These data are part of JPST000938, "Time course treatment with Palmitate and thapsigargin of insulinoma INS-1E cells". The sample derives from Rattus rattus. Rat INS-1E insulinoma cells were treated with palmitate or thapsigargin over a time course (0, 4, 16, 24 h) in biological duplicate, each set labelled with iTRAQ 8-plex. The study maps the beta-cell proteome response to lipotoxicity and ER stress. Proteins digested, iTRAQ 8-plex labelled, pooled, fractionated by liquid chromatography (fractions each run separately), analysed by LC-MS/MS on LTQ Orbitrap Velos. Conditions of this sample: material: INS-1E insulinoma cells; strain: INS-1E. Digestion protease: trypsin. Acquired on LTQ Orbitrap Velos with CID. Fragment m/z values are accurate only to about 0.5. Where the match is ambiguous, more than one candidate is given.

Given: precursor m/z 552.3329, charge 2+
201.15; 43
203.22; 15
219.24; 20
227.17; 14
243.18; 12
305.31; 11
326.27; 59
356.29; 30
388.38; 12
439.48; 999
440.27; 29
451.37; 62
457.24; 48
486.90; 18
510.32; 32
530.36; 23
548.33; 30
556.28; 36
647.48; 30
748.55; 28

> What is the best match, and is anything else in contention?
(+42.01)-ALETVPK(+304.21)
Posterior probability: 0.99

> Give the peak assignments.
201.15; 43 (unassigned)
203.22; 15 (unassigned)
219.24; 20 (unassigned)
227.17; 14 (b2)
243.18; 12 (unassigned)
305.31; 11 (unassigned)
326.27; 59 (unassigned)
356.29; 30 (b3)
388.38; 12 (unassigned)
439.48; 999 (y5^2)
440.27; 29 (unassigned)
451.37; 62 (y1)
457.24; 48 (b4)
486.90; 18 (unassigned)
510.32; 32 (unassigned)
530.36; 23 (y2-H2O)
548.33; 30 (y2)
556.28; 36 (b5)
647.48; 30 (y3)
748.55; 28 (y4)